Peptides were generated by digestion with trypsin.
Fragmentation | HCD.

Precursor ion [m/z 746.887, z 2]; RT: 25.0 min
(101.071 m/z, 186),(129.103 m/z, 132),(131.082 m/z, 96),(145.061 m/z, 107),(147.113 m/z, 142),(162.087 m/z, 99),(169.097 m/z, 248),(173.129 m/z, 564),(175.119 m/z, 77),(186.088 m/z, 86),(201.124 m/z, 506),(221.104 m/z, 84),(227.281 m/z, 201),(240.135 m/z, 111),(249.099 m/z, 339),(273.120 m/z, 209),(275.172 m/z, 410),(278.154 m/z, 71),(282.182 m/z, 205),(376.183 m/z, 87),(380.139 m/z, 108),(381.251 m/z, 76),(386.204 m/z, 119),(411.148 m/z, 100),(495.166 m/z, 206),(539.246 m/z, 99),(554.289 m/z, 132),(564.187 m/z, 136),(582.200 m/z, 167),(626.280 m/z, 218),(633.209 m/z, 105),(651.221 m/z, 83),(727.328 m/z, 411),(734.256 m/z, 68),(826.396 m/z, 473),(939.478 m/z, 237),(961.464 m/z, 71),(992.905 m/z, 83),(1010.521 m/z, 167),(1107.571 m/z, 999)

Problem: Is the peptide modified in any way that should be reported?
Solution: Modifications to report: none.

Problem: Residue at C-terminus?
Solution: Lysine (K).

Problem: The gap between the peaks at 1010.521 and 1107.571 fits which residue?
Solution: The spacing of 97.050 matches proline (P), whose residue mass is 97.053.

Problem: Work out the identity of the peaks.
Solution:
147.113: y1
376.183: y3
539.246: y4
626.280: y5
727.328: y6
826.396: y7
939.478: y8
1010.521: y9
1107.571: y10
201.124: b2
386.204: b4
554.289: b6
129.103: y1-H2O
240.135: b3-H2O
173.129: a2
145.061: int(SG)
169.097: int(PA)
186.088: int(GQ)
273.120: int(SGQ)
282.182: int(PAI)
381.251: int(PAIV)
101.071: immonium Q

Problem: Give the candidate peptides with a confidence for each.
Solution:
- ISGQPAIVTSYNDK 99%

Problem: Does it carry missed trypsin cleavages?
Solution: No site was missed.

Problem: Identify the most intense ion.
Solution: It is y10 at m/z 1107.571: the last 10 residues (PAIVTSYNDK), charge 1+.

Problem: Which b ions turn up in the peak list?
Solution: b2, b4 and b6.